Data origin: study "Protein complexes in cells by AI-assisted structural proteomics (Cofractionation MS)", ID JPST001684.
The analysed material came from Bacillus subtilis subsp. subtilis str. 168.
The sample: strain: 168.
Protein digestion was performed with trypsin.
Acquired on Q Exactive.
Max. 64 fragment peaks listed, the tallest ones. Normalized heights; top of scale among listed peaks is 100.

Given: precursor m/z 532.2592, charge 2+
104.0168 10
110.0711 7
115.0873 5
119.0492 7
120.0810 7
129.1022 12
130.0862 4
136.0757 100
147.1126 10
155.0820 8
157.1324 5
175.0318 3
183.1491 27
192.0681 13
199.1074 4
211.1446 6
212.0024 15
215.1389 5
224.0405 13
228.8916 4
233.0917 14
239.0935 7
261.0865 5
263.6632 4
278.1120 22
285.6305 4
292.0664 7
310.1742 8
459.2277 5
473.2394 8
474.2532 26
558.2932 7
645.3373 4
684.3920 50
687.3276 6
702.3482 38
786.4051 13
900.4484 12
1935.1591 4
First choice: YNVDVYYK, 99%
Formula: C51H70N10O15
Calculated monoisotopic mass: 1062.5022 Da
Mass error: +1.5 ppm
Share of listed intensity explained: 39%
Bonds covered: 6 of 7
Protein: Transcriptional activator protein med (med, O32436)
Residues: 58-65
Protein's organism: Bacillus subtilis
Observed mass: 1062.504 Da
Order not shown by the fragments: D4-V5
Peaks accounted for: 129.1022 (y1-H2O), 130.0862 (y1-NH3), 136.0757 (Y immonium), 147.1126 (y1), 261.0865 (b2-NH3), 278.1120 (b2), 310.1742 (y2), 473.2394 (y3), 687.3276 (y5), 786.4051 (y6), 900.4484 (y7)